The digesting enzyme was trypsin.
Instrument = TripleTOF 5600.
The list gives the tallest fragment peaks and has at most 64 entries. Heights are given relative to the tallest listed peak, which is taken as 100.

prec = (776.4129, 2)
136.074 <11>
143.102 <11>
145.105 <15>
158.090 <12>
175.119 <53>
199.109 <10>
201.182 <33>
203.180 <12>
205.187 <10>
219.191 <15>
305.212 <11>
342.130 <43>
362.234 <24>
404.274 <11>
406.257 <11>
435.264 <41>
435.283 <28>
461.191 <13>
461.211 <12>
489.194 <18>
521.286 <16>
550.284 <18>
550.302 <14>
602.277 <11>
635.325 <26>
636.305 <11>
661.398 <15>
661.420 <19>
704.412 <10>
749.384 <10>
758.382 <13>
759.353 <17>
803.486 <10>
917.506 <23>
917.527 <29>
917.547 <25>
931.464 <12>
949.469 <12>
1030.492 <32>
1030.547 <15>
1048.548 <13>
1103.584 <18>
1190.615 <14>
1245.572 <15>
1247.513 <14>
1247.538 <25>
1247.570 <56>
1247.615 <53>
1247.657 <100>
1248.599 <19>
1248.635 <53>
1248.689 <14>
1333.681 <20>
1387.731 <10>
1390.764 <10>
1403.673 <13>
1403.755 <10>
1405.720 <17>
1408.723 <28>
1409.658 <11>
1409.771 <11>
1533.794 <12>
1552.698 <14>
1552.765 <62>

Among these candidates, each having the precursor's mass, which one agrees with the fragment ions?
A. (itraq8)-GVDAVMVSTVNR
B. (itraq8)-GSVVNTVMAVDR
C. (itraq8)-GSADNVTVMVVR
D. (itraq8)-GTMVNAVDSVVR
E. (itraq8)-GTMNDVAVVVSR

Which one? C, (itraq8)-GSADNVTVMVVR. Tally of matched b and y ions: 3 for A, 4 for B, 10 for C, 3 for D and 3 for E.

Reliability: 99%
What each peak is: y1 (175.119), y8 (917.527), b4 (635.325), b1 (362.234), y10 (1103.584), b8-H2O (1030.547), y11 (1190.615), b8 (1048.548), b7-H2O (931.464), y1-NH3 (158.090), whole tag (305.212), y6 (704.412), y7 (803.486), b5 (749.384)